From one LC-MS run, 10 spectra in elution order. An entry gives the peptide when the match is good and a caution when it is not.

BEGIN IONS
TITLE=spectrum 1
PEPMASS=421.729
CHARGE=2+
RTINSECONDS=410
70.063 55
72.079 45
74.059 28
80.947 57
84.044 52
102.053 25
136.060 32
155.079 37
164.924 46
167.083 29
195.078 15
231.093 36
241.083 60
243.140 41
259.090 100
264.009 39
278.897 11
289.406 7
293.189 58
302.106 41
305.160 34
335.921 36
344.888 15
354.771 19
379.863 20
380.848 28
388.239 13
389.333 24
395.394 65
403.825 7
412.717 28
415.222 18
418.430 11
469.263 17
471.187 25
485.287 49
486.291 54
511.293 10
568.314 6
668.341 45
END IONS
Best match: EEVPGRR - 40%; else anything else - 60%
Annotation:
ion	m/z
b2	259.090
b2-H2O	241.083
P immonium	70.063
E-H2O immonium	84.044
y4	485.287
b6	668.341
V immonium	72.079
prec-H2O++	412.717
a1	102.053
y3	388.239

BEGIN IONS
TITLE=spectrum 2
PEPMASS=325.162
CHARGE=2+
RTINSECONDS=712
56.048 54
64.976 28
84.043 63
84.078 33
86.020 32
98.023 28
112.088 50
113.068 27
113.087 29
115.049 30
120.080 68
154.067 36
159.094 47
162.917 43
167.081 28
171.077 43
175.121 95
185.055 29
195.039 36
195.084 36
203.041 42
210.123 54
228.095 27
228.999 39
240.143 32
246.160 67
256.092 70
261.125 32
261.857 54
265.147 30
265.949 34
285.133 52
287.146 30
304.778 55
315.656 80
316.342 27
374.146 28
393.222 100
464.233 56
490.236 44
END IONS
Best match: GGAM[Oxidation]AAR - 50%; else anything else - 50%
Annotation:
ion	m/z
y1	175.121
y2	246.160
y4	464.233
R-NH3 immonium	112.088
b2	115.049

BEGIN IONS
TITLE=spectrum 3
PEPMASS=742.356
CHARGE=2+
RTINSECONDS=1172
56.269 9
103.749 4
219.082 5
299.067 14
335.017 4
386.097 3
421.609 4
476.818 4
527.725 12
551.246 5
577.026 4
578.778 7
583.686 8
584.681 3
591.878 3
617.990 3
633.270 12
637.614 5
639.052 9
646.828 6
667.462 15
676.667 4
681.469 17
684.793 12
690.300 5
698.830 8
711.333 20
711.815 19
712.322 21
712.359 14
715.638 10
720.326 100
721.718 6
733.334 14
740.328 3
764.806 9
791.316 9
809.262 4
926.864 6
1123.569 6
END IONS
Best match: unassigned

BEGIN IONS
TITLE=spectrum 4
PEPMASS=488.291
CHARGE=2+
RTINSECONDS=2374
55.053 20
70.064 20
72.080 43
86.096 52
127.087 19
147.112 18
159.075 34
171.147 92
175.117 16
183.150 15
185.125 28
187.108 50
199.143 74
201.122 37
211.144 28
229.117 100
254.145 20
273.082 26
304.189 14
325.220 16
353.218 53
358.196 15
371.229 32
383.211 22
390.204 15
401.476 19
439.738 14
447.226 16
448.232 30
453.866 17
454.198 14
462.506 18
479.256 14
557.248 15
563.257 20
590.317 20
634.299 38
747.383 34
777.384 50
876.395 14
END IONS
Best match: unidentified

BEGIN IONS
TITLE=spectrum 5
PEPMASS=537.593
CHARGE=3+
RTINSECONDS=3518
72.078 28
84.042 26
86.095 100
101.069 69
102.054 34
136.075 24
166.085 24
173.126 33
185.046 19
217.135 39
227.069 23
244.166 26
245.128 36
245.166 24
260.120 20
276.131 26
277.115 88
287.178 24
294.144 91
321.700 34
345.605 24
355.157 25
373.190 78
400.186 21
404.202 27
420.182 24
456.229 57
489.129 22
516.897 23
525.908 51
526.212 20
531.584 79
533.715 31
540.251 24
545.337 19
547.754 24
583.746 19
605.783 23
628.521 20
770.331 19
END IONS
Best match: unknown

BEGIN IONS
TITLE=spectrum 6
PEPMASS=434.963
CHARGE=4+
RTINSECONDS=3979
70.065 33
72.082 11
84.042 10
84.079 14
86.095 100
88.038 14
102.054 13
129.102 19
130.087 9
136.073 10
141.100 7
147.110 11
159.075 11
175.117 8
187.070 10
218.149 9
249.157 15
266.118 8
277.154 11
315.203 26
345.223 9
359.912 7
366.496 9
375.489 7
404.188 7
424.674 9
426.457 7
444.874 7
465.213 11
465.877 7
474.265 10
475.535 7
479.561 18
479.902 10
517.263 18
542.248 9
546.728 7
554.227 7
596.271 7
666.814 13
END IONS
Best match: no peptide assigned

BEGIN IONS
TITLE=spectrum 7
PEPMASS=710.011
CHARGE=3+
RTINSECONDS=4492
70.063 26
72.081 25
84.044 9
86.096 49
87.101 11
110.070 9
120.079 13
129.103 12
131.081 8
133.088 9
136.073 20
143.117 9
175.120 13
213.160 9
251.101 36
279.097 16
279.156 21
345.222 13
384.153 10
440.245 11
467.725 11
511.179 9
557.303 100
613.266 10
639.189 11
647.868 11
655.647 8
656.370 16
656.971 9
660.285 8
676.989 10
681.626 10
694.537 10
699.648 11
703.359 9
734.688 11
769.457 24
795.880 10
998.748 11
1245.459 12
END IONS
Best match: not identified
Several fragments fit a peptide of similar m/z: DYYSASEGNEEILVPDGLR (3+), giving y1 175.120, b2 279.097, y3 345.222, y5 557.303, y6 656.370, y7 769.457, b11 1245.459

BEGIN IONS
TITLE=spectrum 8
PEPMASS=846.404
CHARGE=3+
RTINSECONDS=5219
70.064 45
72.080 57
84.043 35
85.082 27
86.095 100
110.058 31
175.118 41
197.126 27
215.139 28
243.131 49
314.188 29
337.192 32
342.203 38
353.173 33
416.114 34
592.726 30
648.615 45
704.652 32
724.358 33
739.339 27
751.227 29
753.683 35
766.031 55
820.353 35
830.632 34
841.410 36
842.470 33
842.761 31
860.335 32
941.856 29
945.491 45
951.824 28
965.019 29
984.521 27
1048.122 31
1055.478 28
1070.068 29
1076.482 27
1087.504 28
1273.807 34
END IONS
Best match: not identified

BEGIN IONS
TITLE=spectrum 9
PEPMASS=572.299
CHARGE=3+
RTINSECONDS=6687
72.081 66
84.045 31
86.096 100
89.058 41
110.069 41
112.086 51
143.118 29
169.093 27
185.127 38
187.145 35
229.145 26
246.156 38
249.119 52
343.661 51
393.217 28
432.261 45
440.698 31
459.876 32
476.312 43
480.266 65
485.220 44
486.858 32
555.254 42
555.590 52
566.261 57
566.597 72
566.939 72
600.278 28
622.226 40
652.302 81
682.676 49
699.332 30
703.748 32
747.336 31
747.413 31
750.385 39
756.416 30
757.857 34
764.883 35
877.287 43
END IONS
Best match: no peptide assigned

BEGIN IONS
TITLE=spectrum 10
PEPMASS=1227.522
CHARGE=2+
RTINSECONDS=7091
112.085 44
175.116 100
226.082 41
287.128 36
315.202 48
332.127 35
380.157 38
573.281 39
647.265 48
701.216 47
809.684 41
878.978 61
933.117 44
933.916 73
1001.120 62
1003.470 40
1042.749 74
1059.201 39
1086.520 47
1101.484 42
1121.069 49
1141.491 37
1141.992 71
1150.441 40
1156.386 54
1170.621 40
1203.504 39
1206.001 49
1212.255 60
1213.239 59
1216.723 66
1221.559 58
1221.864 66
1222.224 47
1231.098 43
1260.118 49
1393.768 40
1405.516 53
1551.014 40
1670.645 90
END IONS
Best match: unassigned

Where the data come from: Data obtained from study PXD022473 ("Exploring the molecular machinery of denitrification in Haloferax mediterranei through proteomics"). Material from Haloferax mediterranei ATCC 33500 was analysed. Sample details: strain: R-4 (ATCC 33500); material: membrane fraction (detergent micelles); genotype: wild type; treatment: anaerobic with 50 mM nitrate (denitrifying); time: 6 days anaerobic incubation; medium: 20% salt water with 0.5% yeast extract; extract: Triton X-100 solubilised membrane proteins; method: reversed-phase peptide LC, positive ESI QTOF, Auto MS/MS. Digestion protease: trypsin. MS2 fragmentation method: CID.